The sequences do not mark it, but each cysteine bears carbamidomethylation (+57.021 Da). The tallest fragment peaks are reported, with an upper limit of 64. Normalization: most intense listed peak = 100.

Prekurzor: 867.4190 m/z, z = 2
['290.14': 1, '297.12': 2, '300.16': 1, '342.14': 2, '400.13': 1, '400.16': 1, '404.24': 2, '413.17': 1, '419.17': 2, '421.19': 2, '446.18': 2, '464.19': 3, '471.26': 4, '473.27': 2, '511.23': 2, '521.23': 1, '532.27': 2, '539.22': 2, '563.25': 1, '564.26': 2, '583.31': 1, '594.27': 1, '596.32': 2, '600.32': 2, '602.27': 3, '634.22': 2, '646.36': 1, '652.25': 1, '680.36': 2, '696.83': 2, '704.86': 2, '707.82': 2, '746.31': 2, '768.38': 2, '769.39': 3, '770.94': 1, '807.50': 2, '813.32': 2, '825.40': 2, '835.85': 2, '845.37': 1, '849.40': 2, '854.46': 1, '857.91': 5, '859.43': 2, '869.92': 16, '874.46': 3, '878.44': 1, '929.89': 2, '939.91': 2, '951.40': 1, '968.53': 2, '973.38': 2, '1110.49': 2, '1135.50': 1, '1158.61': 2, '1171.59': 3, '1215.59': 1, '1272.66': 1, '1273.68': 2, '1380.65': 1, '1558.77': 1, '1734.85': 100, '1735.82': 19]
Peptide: GPGDHVGEMAAIQPAQR
P(correct): 90%
Chemical formula: C72H116N24O24S; Matched intensity: 8%; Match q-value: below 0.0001; From protein: TIR-like nucleotide binding protein (CCNA_02785, A0A0H3CAQ2); Residues: 80-96
Labelled peaks:
y4	471.26
b7-H2O	602.27
b5	464.19
y11	1171.59
b5-H2O	446.18
b15-NH3(2+)	707.82
b12	1135.50
b6	563.25
b10	951.40

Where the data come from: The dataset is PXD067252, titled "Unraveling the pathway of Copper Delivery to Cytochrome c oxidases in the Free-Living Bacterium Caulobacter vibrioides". The sample was taken from Caulobacter vibrioides NA1000. Sample details: strain: NA1000; material: whole cells. Digestion protease: trypsin. The instrument in this experiment was timsTOF Pro.